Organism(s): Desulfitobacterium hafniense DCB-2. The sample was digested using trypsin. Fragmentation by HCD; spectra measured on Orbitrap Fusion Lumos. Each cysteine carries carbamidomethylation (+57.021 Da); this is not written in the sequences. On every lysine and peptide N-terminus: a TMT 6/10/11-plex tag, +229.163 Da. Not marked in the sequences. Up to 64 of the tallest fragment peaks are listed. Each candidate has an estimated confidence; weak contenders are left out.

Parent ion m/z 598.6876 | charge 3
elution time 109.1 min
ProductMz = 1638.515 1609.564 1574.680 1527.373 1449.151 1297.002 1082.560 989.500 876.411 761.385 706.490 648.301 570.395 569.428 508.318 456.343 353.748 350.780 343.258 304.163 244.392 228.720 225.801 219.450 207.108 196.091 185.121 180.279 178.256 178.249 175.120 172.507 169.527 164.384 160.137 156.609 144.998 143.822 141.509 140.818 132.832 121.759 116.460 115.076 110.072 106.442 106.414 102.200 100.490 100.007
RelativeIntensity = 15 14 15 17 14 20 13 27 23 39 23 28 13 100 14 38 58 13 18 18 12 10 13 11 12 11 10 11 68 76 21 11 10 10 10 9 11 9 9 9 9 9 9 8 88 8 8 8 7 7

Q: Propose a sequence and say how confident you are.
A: LILHVLDIAGSEER, 0.99

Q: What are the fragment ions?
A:
110.072 imm. H
175.120 y1
304.163 y2
343.258 b1
353.748 b4(2+)
456.343 b2
569.428 b3
648.301 y6
706.490 b4
761.385 y7
876.411 y8
989.500 y9

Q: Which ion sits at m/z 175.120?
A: At m/z 175.120 the ion is y1, which denotes the last residue (R), charge 1+.

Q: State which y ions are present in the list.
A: y1, y2, y6, y7, y8 and y9.

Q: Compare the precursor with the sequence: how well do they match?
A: Expected m/z 598.6823; deviation +8.9 ppm.

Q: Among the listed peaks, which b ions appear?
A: b1, b2, b3 and b4.